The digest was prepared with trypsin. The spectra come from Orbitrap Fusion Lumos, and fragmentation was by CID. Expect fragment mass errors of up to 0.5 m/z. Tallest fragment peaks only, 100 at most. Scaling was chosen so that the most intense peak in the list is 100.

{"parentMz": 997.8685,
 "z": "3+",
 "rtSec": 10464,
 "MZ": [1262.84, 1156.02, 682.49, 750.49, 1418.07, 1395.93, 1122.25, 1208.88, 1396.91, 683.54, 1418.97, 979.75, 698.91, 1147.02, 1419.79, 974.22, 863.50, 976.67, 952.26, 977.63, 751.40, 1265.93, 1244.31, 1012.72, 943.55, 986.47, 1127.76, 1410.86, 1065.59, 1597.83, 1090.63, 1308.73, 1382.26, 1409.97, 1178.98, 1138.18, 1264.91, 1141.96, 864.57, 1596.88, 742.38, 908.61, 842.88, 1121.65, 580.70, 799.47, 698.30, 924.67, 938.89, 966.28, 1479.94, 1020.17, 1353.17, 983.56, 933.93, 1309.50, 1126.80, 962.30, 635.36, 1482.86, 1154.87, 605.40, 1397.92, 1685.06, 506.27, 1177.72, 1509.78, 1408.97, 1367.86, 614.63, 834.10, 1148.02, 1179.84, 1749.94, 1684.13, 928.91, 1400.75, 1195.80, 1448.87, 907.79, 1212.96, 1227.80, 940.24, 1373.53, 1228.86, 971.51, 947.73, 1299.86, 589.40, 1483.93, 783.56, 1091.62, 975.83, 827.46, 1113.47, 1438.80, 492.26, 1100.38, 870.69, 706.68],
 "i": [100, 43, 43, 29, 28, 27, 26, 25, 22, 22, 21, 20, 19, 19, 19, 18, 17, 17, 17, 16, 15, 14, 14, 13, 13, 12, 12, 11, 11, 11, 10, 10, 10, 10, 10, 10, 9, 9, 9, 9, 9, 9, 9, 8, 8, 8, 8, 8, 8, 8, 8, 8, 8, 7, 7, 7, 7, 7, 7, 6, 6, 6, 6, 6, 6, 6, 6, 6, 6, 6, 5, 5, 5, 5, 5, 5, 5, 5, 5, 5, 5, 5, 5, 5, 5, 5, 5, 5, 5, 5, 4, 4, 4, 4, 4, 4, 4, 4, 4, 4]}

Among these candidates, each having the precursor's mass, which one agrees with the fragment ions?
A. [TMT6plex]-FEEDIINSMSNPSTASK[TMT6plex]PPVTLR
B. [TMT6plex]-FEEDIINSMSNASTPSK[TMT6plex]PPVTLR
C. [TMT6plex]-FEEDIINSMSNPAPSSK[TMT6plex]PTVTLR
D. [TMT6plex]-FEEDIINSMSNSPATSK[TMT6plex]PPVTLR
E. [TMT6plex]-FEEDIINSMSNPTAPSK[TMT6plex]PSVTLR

Final answer: D, [TMT6plex]-FEEDIINSMSNSPATSK[TMT6plex]PPVTLR.

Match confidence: 99%
Assignments:
| m/z | ion |
|---|---|
| 635.36 | b3 |
| 682.49 | y6 |
| 683.54 | y6 iso1 |
| 742.38 | y12^2 or y19-H2O^3 |
| 750.49 | b4 |
| 751.40 | b4 iso1 |
| 842.88 | y14^2 |
| 863.50 | b5 |
| 864.57 | b5 iso1 |
| 976.67 | b6 |
| 1090.63 | b7 |
| 1091.62 | b7 iso1 |
| 1121.65 | y19^2 |
| 1126.80 | y8 |
| 1156.02 | b17^2 |
| 1177.72 | b8 |
| 1227.80 | y9 |
| 1228.86 | y9 iso1 |
| 1308.73 | b9 |
| 1395.93 | y11 |
| 1396.91 | y11 iso1 |
| 1509.78 | b11 |
| 1596.88 | b12 |
| 1597.83 | b12 iso1 |
| 1684.13 | y14 |
| 1685.06 | y14 iso1 |